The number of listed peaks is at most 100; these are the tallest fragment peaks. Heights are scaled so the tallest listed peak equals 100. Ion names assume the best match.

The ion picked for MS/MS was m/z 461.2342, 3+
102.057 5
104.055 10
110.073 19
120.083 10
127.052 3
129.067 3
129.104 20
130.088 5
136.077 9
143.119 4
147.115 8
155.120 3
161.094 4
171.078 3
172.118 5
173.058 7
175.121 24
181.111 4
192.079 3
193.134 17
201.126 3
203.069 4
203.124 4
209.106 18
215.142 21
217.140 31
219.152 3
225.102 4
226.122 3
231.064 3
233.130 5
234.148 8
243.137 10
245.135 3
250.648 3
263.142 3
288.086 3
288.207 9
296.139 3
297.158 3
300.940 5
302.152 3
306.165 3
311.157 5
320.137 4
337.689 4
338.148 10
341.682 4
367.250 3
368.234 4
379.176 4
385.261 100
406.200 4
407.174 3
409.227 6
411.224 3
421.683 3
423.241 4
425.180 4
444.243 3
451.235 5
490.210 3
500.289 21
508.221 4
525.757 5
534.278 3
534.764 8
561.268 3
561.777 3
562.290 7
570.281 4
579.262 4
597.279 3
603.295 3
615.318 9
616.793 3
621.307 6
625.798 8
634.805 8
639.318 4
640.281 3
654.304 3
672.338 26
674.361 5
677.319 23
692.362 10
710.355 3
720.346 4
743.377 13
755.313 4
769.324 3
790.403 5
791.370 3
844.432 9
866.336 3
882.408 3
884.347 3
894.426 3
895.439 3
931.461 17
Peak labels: 175.121 -> y1; 288.207 -> y2; 385.261 -> y3; 193.134 -> y3^2; 500.289 -> y4; 250.648 -> y4^2; 615.318 -> y5; 672.338 -> y6; 743.377 -> y7; 844.432 -> y8; 931.461 -> y9; 534.764 -> y10^2; 570.281 -> y11^2; 634.805 -> y12^2; 243.137 -> b2; 451.235 -> b4; 226.122 -> b4^2; 639.318 -> b6; 710.355 -> b7; 882.408 -> b9; 367.250 -> y3-H2O; 368.234 -> y3-NH3; 525.757 -> y10-H2O^2; 625.798 -> y12-H2O^2; 621.307 -> b6-H2O; 311.157 -> b6-H2O^2; 215.142 -> a2; 423.241 -> a4; 129.067 -> internal-AG; 173.058 -> internal-GD; 181.111 -> internal-AH-CO; 203.069 -> internal-DD-CO; 209.106 -> internal-AH; 225.102 -> internal-HS; 231.064 -> internal-DD; 288.086 -> internal-GDD; 296.139 -> internal-AHS; 320.137 -> internal-EAH-H2O; 338.148 -> internal-EAH; 425.180 -> internal-EAHS; 102.057 -> immonium E; 110.073 -> immonium H
Match: LEAHSTAGDDPLR (very high, 99%)
Modifications: none
Formula: C57H92N18O22
Theoretical neutral mass: 1380.6634 Da
Observed mass: 1380.681 Da
Looks chimeric with: MIDGVGSDK (2+, m/z 461.23): 147.115 -> y1; 245.135 -> b2; 406.200 -> y4; 562.290 -> y6; 677.319 -> y7; 790.403 -> y8

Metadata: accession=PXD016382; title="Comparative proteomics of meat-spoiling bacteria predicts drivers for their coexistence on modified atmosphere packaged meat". Proteins were digested with trypsin. Instrument: Q Exactive HF-X, HCD.